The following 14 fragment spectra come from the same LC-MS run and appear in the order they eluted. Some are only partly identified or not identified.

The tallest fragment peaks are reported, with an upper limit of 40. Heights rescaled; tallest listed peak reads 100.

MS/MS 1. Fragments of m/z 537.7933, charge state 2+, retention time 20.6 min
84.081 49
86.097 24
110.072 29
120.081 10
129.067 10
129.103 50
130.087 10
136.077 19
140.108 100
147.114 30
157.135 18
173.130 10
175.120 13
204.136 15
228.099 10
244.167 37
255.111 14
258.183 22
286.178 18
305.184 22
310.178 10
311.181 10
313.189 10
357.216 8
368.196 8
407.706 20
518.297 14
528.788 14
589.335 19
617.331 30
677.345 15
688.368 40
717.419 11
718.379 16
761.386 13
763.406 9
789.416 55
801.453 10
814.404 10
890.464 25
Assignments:
84.081 Imm-K-NH3
129.103 y1-H2O
130.087 y1-NH3
147.114 y1
157.135 a1
204.136 y2
258.183 a2
286.178 b2
305.184 y3
357.216 b3
518.297 y6
528.788 prec-H2O(2+)
589.335 y7
718.379 y8
789.416 y9
890.464 y10
Possible identities:
1. K[Propionyl]TAEAGGVTGK (85%)
2. anything else (15%)

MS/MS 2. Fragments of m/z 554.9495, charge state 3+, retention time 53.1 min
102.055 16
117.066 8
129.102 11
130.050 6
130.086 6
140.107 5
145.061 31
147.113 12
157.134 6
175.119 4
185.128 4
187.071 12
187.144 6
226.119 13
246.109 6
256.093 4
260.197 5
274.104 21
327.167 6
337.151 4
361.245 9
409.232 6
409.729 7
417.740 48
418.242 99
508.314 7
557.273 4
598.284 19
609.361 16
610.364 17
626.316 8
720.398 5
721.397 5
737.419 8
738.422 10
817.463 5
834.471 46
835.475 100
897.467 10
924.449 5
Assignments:
102.055 Imm-E
129.102 y1-H2O
130.086 y1-NH3
147.113 y1
598.284 b5
626.316 y6
897.467 y8
Possible identities:
1. KPEENPASK[Propionyl]FSSASK (40%)
2. anything else (60%)

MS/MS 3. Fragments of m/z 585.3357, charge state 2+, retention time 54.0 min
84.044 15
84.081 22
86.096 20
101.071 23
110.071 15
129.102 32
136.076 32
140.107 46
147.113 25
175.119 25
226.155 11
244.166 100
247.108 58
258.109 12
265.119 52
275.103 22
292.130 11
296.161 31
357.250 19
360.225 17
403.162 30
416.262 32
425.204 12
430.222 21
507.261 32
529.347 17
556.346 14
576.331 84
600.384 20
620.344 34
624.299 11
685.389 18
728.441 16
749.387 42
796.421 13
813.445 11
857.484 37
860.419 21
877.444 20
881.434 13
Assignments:
84.044 Imm-E-H2O
86.096 Imm-L/I
101.071 a1
175.119 y1
296.161 b2-NH3
416.262 y4
425.204 b3-NH3
529.347 y5
576.331 prec-H2O(2+)
600.384 y6
624.299 b5-NH3
728.441 y7
857.484 y8
Possible identities:
1. QK[Propionyl]EQAIGAIR (90%)

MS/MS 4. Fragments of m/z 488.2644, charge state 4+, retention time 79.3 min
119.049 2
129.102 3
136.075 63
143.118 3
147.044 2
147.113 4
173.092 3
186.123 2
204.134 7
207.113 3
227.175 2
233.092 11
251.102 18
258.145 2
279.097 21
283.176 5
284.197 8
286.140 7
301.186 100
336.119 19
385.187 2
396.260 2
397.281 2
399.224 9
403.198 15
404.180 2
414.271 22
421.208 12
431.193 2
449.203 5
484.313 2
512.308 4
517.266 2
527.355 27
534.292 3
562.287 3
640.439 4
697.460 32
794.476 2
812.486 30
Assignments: no assignments
Possible identities: unidentified

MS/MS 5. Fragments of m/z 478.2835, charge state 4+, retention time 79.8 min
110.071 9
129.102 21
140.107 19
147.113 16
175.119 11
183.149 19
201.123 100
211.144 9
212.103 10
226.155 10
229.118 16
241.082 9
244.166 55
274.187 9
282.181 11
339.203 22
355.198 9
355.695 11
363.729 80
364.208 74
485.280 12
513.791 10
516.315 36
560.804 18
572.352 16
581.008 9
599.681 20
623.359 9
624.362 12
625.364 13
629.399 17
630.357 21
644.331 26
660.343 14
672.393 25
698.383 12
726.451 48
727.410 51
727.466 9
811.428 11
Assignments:
110.071 Imm-H
129.102 y1-H2O
147.113 y1
226.155 y2-H2O
244.166 y2
282.181 b5-NH3(2+)
355.198 y3-H2O
560.804 y10(2+)
599.681 y16(3+)
672.393 y6
Possible identities:
1. IGPK[Propionyl]KPLPDHVSIVEPK (25%)
2. IGPKK[Propionyl]PLPDHVSIVEPK (15%)
3. anything else (60%)

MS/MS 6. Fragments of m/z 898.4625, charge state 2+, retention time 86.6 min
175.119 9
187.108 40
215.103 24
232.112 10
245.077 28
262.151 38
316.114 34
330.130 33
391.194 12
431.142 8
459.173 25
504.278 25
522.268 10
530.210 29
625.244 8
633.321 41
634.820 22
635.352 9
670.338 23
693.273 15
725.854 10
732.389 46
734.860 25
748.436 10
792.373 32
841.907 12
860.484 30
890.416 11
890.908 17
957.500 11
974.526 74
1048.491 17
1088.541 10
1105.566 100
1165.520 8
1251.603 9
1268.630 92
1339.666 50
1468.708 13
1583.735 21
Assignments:
522.268 b4
625.244 y5
635.352 b5
748.436 b6
1048.491 y9
Possible identities:
1. K[Propionyl]AHEILPNLVC[Carbamidomethyl]C[Carbamidomethyl]SAK (40%)
2. anything else (60%)

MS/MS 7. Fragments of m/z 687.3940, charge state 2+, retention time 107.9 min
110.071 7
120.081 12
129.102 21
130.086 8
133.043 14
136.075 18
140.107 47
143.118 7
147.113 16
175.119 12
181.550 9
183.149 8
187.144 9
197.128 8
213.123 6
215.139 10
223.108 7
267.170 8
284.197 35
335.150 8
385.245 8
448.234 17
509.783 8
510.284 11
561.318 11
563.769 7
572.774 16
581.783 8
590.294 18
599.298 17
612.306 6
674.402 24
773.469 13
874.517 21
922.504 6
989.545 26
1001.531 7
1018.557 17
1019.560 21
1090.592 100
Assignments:
133.043 Imm-C(cam)
175.119 y1
267.170 b2-NH3
284.197 b2
335.150 y2
385.245 b3
448.234 y3
561.318 y4
674.402 y5
773.469 y6
874.517 y7
989.545 y8
1090.592 y9
Possible identities:
1. VK[Propionyl]TDTVLILC[Carbamidomethyl]R (90%)

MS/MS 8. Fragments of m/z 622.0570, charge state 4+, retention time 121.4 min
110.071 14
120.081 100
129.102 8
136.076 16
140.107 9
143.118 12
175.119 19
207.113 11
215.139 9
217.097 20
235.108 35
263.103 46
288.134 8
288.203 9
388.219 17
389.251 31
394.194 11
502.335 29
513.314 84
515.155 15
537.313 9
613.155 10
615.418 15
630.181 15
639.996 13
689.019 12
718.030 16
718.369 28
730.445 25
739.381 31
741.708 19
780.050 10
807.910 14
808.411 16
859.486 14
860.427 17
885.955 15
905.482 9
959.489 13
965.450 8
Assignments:
110.071 Imm-H
120.081 Imm-F
175.119 y1
235.108 a2
263.103 b2
288.203 y2
513.314 y4
639.996 y16(3+)
689.019 y17(3+)
718.030 y18(3+)
718.369 y18(3+) M+1
739.381 y12(2+)
741.708 y19(3+)
780.050 y20(3+)
807.910 y13(2+)
808.411 y13(2+) M+1
860.427 y7
885.955 y15(2+)
959.489 y16(2+)
Possible identities:
1. FDASFFGVHPK[Propionyl]QAHTMDPQLR (80%)
2. anything else (20%)

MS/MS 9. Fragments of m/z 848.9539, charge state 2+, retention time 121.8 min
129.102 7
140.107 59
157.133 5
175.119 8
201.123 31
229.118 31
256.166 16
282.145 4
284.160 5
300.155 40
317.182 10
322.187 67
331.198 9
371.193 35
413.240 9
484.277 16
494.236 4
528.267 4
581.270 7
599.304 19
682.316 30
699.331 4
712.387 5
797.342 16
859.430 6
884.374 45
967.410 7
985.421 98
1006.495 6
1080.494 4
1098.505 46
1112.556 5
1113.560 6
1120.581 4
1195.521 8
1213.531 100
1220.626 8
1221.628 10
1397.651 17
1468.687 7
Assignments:
129.102 y1-H2O
201.123 b2
284.160 b3-H2O
484.277 b5-H2O
Possible identities:
1. ISTLSC[Carbamidomethyl]ENK[Propionyl]IISFK picked at isotope +1 (20%)
2. ISTLSC[Carbamidomethyl]ENKIISFK[Propionyl] picked at isotope +1 (10%)
3. anything else (70%)

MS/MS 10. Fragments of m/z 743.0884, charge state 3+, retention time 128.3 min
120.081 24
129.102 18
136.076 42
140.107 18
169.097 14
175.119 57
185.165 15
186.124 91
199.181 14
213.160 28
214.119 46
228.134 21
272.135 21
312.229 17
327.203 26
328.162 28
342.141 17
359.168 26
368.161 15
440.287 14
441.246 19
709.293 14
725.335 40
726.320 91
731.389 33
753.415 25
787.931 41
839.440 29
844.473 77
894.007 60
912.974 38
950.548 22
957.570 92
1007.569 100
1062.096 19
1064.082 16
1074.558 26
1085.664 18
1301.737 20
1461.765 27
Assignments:
175.119 y1
185.165 int LV-CO
186.124 a2
213.160 int LV
214.119 b2
228.134 int NL
327.203 int VNL
328.162 b3
440.287 int NLVL
441.246 b4
731.389 y12(2+)
787.931 y13(2+)
844.473 y14(2+)
894.007 y15(2+)
950.548 y16(2+)
957.570 y8
1007.569 y17(2+)
1085.664 y9
1301.737 y11
1461.765 y12
Possible identities:
1. NVNLVLLC[Carbamidomethyl]SEKPSK[Propionyl]TLLSR (50%)
2. anything else (50%)

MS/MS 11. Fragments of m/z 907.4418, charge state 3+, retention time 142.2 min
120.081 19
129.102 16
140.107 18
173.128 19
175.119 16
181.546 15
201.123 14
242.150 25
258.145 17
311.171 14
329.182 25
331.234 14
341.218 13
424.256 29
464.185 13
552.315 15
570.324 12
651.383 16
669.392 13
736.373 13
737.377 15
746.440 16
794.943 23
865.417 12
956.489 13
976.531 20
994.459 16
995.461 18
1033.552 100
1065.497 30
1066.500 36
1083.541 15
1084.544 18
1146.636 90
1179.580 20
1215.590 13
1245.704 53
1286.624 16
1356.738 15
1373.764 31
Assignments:
120.081 Imm-F
175.119 y1
736.373 y6
865.417 y7
956.489 b7
994.459 y8
995.461 y8 M+1
1065.497 y9
1066.500 y9 M+1
1084.544 b8
1215.590 b9
1286.624 b10
Possible identities:
1. RLQEDK[Carbamidomethyl]EQMAQQLAEETQGFQR (25%)
2. anything else (75%)

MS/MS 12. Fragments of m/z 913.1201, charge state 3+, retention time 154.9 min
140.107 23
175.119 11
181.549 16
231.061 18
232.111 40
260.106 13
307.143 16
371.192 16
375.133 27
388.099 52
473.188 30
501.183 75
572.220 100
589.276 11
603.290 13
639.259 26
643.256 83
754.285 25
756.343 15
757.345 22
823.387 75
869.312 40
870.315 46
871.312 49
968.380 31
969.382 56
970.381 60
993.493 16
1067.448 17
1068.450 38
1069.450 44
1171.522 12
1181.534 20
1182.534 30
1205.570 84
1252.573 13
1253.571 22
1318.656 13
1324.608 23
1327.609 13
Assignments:
175.119 y1
232.111 a2
260.106 b2
371.192 int LQE
375.133 b3
589.276 y5
603.290 y11(2+)
823.387 y7
993.493 y9
1205.570 y11
1318.656 y12
Possible identities:
1. C[Carbamidomethyl]VDFQTLK[Carbamidomethyl]LQELPDAVPHGEMPR (30%)
2. anything else (70%)

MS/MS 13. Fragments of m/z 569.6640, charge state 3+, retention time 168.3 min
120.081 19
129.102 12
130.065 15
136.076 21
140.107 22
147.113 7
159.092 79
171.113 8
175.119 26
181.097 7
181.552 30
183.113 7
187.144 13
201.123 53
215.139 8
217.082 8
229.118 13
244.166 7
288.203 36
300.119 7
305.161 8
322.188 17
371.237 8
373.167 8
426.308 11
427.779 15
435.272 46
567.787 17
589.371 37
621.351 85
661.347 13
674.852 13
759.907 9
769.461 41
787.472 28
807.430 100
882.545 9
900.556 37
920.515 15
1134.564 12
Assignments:
120.081 Imm-F
136.076 Imm-Y
159.092 Imm-W
175.119 y1
187.144 int TI-CO
215.139 int TI
305.161 y2-NH3
322.188 y2
373.167 int WW
426.308 b3
435.272 y3
589.371 b4
621.351 y4
769.461 b6-H2O
787.472 b6
807.430 y5
882.545 b7-H2O
900.556 b7
920.515 y6
Possible identities:
1. KK[Propionyl]IYPTIWWLFR (80%)
2. K[Propionyl]KIYPTIWWLFR (10%)

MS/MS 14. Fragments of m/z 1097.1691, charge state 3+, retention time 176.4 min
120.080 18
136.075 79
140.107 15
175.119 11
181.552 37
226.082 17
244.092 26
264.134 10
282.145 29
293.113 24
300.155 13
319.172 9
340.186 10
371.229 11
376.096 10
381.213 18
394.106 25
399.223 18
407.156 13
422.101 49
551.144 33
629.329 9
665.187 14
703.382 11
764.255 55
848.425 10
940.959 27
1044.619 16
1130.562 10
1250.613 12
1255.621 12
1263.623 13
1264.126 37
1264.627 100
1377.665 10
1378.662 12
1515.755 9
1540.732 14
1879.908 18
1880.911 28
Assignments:
120.080 Imm-F
136.075 Imm-Y
282.145 int PTT-H2O
300.155 int PTT
340.186 int PLE
394.106 a3
399.223 int VPTT
407.156 int YEN
422.101 b3
551.144 b4
665.187 b5
764.255 b6
1263.623 y23(2+)
1264.126 y23(2+) M+1
1264.627 y23(2+) M+2
1377.665 y13
1378.662 y13 M+1
1540.732 y14
1879.908 y17
1880.911 y17 M+1
Possible identities:
1. C[Pyro-carbamidomethyl]DYENVPTTVFTPLEYGAC[Carbamidomethyl]GLSEEKAVEK (40%)
2. anything else (60%)

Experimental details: The study's record names Escherichia coli and Homo sapiens. Experimental condition: strain: A549; material: cells; treatment: no fixation; dose: 1 mM labeling reagent; time: 30 min labeling; medium: Ham's F-12K with 10% FBS. Digestion enzyme: trypsin. Acquisition details: instrument Orbitrap Eclipse, fragmentation HCD.